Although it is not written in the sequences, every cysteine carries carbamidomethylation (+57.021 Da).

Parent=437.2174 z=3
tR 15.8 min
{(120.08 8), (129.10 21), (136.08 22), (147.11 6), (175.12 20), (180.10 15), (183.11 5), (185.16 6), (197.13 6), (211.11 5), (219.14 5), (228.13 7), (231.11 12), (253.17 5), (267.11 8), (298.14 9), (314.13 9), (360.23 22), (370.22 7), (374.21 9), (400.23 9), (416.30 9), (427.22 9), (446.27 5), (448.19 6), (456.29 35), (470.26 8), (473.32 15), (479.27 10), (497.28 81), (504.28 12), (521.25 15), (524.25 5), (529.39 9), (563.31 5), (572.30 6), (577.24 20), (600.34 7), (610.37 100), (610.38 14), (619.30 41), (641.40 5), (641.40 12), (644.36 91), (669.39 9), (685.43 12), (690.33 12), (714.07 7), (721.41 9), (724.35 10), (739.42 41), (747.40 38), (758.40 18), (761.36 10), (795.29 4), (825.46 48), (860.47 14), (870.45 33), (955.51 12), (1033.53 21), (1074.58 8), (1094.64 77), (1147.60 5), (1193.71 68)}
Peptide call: EFYMEHIGKR (confidence 99%)
Modified residues: none
Calculated mass: 1308.6285 Da
Precursor error: +1.4 ppm
Explained intensity: 22%
Cleavages seen: 7 of 9
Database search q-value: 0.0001
From protein: Cytochrome c oxidase subunit 3 (cox3, Q9FV97)
Protein positions: 122-131
Neutral mass: 1308.630 Da
Order taken from the database: E1-F2, G8-K9
Matched peaks: 120.08 immonium F; 136.08 immonium Y; 175.12 y1; 360.23 y3; 370.22 y6 2+; 427.22 y7-NH3 2+; 456.29 y4-NH3; 473.32 y4; 610.38 y5; 721.41 y6-H2O; 739.42 y6; 870.45 y7; 1033.53 y8

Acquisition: The analysed material came from Chlamydomonas reinhardtii. The sample: material: cells, membrane-enriched pellet; treatment: UV-B; time: 16 h; medium: High Salt Medium. Protease: trypsin. Mass spectrometer: Q Exactive HF.